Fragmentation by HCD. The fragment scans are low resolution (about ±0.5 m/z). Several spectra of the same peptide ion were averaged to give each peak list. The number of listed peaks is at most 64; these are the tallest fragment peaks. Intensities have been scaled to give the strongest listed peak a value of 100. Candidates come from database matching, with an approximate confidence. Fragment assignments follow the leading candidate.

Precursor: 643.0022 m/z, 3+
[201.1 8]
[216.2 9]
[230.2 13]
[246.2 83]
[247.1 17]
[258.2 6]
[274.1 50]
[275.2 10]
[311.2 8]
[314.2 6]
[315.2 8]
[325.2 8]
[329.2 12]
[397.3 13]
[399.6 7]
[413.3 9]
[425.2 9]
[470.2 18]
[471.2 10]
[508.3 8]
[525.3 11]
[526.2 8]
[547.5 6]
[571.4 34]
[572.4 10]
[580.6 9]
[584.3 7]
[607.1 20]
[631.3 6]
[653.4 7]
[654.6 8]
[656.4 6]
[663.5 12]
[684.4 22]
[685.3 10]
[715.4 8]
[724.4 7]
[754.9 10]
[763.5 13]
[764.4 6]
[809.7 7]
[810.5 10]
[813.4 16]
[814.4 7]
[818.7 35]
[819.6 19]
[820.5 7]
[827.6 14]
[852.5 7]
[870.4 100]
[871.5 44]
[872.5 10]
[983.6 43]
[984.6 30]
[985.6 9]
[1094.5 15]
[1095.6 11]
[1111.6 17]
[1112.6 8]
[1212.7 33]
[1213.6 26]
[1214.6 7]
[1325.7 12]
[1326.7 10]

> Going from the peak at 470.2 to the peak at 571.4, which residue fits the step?
The spacing comes out at 101.2. That corresponds to threonine (T), residue mass 101.0.

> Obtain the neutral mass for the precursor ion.
By the relation M = (m/z − 1.00728) × 3, M is 1925.985 Da.

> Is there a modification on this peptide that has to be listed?
The answer is no.

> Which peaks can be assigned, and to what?
413.3 y3; 470.2 y4; 571.4 y5; 684.4 y6; 813.4 y7; 870.4 y8; 983.6 y9; 1111.6 y10; 1212.7 y11; 607.1 y11 2+; 1325.7 y12; 663.5 y12 2+; 763.5 y14 2+; 827.6 y15 2+; 274.1 b2; 715.4 b6; 258.2 y2-H2O; 852.5 y8-H2O; 547.5 y10-H2O 2+; 654.6 y12-H2O 2+; 818.7 y15-H2O 2+; 584.3 b5-H2O; 246.2 a2; 572.4 y5 isotope; 685.3 y6 isotope; 814.4 y7 isotope; 871.5 y8 isotope; 984.6 y9 isotope; 1112.6 y10 isotope; 1213.6 y11 isotope; 1326.7 y12 isotope

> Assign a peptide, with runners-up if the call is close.
#1 SWQSLLTQLGEITGHEK | 0.99

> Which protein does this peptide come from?
Ferric enterobactin-binding periplasmic protein FepB (fepB, P0AEL6), residues 151 to 167.

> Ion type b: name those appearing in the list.
b2 and b6.

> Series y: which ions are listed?
y3, y4, y5, y6, y7, y8, y9, y10, y11, y12, y14 and y15.

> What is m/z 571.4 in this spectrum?
m/z 571.4 corresponds to y5, i.e. the last 5 residues (TGHEK), charge 1+.